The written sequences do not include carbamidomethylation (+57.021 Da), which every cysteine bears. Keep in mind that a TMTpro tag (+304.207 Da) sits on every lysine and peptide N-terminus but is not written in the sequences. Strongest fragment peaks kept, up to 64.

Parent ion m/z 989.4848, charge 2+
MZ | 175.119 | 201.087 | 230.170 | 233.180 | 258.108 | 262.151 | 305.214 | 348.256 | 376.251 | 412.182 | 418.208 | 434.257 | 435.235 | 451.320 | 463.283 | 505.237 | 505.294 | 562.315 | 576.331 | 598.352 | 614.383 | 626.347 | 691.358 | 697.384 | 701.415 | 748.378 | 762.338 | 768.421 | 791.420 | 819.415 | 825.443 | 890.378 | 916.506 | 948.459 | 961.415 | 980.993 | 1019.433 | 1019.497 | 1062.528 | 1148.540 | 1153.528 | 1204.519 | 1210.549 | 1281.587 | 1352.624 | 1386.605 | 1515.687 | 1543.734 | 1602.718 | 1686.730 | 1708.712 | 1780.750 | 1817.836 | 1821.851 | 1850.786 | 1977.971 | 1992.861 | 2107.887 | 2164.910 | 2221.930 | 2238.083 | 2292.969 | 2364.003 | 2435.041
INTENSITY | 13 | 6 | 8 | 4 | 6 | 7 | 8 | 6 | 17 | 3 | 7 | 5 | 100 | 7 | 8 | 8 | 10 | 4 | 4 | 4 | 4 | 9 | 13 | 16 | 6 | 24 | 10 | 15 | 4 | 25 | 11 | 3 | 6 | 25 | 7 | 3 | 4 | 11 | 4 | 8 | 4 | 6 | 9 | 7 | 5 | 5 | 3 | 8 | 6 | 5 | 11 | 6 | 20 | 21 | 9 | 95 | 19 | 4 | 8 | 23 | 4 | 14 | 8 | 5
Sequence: ASYAAGPASNYADPYR
Confidence: 0.99
Elemental formula: C82[13C]7H129N21[15N]2O28
Error: -0.1 ppm
Matched intensity: 47%
Bonds covered: 8 of 15
Neutral mass: 1976.955 Da
Peaks accounted for:
175.119,y1
305.214,cleaved tag
348.256,a1
376.251,b1
418.208,y3-17
435.235,y3
463.283,b2
598.352,a3
626.347,b3
697.384,b4
768.421,b5
825.443,b6
1153.528,y10
1210.549,y11
1281.587,y12
1352.624,y13
1515.687,y14
1543.734,b13
1602.718,y15
1977.971,p

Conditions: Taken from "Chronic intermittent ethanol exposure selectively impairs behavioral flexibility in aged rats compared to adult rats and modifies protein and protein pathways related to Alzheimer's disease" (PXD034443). Species of origin: Rattus norvegicus. Sample conditions: material: hippocampus; time: young adult (8 weeks old at start); tmt mix: ethanol gavage and water gavage rats; fraction: 21. Peptides were generated by digestion with trypsin. The measurements were made on Q Exactive HF.